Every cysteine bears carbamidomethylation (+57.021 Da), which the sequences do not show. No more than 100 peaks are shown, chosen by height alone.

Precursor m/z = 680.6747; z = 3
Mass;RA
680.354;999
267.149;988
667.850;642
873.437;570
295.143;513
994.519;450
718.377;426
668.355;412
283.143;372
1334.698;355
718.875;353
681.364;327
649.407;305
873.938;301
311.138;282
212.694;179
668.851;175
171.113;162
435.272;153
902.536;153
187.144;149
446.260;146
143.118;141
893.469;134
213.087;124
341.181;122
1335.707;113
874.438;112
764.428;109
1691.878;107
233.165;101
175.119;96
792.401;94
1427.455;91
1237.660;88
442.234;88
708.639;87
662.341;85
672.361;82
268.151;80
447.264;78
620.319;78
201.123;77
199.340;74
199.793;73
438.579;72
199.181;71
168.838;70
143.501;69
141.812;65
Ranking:
1) FFYFTPN[+0.9840]KTEDTIFLR (99%)
Chemical formula: C99H138N20O27 | Theoretical neutral mass: 2039.0040 Da | Precursor error: -0.9 ppm | Share of listed intensity explained: 66% | Measured neutral mass: 2039.002 Da | Residues the ladder does not order: Y3-F4, N7-K8, T12-I13, F14-L15
What each peak is: a2 (267.15), y11^2 (667.85), y14^2 (873.44), b2 (295.14), y8 (994.52), y12^2 (718.38), y11^2+i (668.36), internal FY-28 (283.14), y11 (1334.70), y12^2+i (718.88), y5 (649.41), y14^2+i (873.94), internal FY (311.14), y11^2+2i (668.85), y3 (435.27), y7 (893.47), internal PN[+0.9840] (213.09), internal PN[+0.9840]K (341.18), y11+i (1335.71), y14^2+2i (874.44), y6 (764.43), y1 (175.12), y10 (1237.66), a2+i (268.15)

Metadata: Sample origin: Homo sapiens. The sample: material: lung tissue; clinical group: adjacent non-malignant lung tissue; method: nanoLC-MS/MS, Q Exactive Plus, data-dependent, label-free. Note that fragmentation was by HCD.